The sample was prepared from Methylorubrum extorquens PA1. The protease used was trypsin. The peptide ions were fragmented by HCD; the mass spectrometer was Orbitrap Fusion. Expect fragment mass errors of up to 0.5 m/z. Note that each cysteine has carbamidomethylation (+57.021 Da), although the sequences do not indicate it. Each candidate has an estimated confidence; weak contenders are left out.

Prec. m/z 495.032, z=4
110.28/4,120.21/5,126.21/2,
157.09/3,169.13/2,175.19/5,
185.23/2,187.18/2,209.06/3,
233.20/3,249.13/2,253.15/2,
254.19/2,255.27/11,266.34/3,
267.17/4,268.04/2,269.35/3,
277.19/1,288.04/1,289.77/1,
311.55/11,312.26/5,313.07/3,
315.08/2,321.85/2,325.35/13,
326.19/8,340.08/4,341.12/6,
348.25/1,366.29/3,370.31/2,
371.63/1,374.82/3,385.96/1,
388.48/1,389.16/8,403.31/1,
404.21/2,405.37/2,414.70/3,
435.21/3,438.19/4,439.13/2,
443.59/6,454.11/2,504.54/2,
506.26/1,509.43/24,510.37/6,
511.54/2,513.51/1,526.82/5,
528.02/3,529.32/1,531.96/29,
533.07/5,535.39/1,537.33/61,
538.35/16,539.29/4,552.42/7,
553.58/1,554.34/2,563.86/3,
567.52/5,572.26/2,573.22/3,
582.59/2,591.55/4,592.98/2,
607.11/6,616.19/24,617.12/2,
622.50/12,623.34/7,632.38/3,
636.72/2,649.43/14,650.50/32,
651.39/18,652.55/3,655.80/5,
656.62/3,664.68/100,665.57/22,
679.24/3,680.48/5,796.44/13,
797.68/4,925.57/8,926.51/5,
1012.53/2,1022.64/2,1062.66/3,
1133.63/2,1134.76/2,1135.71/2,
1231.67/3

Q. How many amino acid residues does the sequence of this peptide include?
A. Peptide length = 17 residues.

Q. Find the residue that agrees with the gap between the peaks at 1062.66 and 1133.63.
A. The match is alanine (A): gap 70.97, residue mass 71.04.

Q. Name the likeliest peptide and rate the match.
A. AIRPVLPPAHEFPYTIR (99%)

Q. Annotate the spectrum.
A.
y1: 175.19
y3: 389.16
y4: 552.42
y5: 649.43
y5++: 325.35
y6: 796.44
y7: 925.57
y8: 1062.66
y8++: 531.96
y9: 1133.63
y9++: 567.52
y10++: 616.19
y11++: 664.68
b5: 537.33
b6: 650.50
b11++: 591.55
a5: 509.43
a6: 622.50
Imm-F: 120.21
b5 13C: 538.35
y4 13C: 553.58
b6 13C: 651.39
y7 13C: 926.51